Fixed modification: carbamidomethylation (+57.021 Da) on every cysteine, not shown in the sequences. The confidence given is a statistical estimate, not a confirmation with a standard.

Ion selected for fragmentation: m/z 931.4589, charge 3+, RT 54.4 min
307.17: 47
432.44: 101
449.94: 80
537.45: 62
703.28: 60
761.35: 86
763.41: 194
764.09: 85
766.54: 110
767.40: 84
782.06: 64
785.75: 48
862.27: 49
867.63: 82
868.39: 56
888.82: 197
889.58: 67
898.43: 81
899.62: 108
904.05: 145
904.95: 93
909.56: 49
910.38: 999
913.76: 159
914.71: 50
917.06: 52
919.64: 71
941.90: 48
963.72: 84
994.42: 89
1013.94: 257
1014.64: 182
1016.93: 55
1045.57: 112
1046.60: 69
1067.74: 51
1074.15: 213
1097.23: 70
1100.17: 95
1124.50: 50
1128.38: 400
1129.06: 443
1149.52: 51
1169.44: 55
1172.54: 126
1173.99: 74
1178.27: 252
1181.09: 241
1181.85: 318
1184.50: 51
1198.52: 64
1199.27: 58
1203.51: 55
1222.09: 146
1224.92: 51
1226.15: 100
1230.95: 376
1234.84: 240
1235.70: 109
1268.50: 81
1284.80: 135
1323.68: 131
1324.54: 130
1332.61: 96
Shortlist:
#1 KPVLVGGDTPTSDGYM(+15.99)LFHDVDVWK | high, 99%
Formula: C127H190N30O39S | Calculated monoisotopic mass: 2791.3527 Da | Error: +0.8 ppm | Matched intensity: 43% | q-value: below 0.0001 | Precursor neutral mass: 2791.355 Da
Peak labels: 432.44: y3 | 761.35: y6 | 898.43: y7 | 449.94: y7(2+) | 1045.57: y8 | 763.41: y12(2+) | 963.72: y16(2+) | 1013.94: y17(2+) | 1100.17: y19(2+) | 1128.38: y20(2+) | 1178.27: y21(2+) | 1234.84: y22(2+) | 1332.61: y24(2+) | 888.82: y24(3+) | 537.45: b5 | 766.54: b8 | 867.63: b9 | 1074.15: b20(2+) | 1181.09: b22(2+) | 1230.95: b23(2+) | 307.17: b3-H2O | 1323.68: b24(2+) or y24-H2O(2+) | 1046.60: y8 iso1

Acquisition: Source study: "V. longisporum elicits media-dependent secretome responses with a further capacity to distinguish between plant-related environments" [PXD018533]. Biological source: Verticillium longisporum. Digested with trypsin. Precursors were fragmented using CID; instrument: LTQ Orbitrap Velos. Fragment tolerance: 0.5 m/z.